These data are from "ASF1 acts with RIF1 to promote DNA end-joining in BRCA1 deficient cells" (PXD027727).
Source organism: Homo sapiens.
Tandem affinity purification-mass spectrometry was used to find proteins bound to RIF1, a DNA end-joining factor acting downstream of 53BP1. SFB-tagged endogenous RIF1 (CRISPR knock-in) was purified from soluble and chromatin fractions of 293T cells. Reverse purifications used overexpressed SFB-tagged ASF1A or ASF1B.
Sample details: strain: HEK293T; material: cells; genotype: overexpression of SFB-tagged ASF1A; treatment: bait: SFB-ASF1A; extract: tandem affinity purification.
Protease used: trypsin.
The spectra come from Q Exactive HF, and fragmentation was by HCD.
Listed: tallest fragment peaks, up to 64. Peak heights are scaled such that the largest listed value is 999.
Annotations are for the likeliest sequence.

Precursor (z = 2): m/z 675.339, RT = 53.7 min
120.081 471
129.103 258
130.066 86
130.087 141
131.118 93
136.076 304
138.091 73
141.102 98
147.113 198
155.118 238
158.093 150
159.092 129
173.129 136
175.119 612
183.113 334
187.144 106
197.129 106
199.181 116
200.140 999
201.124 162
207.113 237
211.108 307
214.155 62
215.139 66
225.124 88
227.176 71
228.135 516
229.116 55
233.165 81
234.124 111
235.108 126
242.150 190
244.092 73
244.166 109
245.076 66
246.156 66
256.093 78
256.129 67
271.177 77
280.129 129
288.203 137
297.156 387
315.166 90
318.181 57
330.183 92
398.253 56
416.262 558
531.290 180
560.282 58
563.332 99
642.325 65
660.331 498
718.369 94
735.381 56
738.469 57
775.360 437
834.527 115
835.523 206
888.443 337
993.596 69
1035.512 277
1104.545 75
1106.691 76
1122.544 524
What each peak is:
120.08,immonium F
158.09,y1-NH3
173.13,internal-LS-CO
175.12,y1
183.11,internal-LS-H2O
200.14,a2
201.12,internal-LS
207.11,internal-SF-CO
211.11,b2-NH3
214.16,internal-QL-CO
228.14,b2
235.11,internal-SF
242.15,internal-QL
244.09,internal-DQ
245.08,internal-DE
271.18,y2-NH3
288.20,y2
297.16,b3-H2O
315.17,b3
398.25,y3-H2O
416.26,y3
531.29,y4
642.33,y5-H2O
660.33,y5
775.36,y6
888.44,y7
1035.51,y8
1122.54,y9
Candidate peptides:
1) NLSFLDEDQLR | very high
Modifications: none
Formula: C58H92N16O21
Calculated mass: 1348.6623 Da
Share of listed intensity explained: 67%
Source protein: CDAN1-interacting nuclease 1 (CDIN1, Q9Y2V0)
Location: 177-187
Taxon: Homo sapiens
Observed mass: 1348.663 Da